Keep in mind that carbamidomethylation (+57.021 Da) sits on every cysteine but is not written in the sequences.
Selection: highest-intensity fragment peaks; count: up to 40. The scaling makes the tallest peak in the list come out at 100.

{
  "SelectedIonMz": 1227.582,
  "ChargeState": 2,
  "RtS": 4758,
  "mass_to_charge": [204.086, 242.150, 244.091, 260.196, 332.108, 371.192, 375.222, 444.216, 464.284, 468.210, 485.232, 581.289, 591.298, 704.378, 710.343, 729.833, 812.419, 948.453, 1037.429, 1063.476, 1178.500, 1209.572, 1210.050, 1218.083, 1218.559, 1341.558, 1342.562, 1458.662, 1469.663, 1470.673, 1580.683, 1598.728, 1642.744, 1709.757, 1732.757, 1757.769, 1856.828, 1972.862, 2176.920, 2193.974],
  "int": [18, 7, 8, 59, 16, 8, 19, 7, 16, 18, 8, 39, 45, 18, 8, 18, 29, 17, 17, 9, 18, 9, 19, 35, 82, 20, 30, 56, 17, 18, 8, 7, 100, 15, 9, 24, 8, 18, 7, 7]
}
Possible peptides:
1. APISLSQDPSPPLNGSTTSCGPDR, fairly confident, 90%
Modified residues: only the fixed ones
Molecular formula: C101H164N30O39S
Theoretical neutral mass: 2453.1493 Da
Intensity explained: 33%
Bond coverage: 6 of 23
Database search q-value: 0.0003
Taxon: Mus musculus
Labelled peaks: int QD (244.091) | y4 (444.216) | b5-H2O (464.284) | y14^2 (729.833) | b8 (812.419) | y10 (1037.429) | y14 (1458.662) | y16 (1642.744) | y17 (1757.769) | y19 (1972.862)

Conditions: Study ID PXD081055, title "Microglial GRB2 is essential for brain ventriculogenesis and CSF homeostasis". The sample analysed here came from Mus musculus. Sample details: material: whole brain; genotype: wild type (Grb2 fl/fl control). Protease: trypsin. MS2 spectra: HCD, acquired on Q Exactive Plus.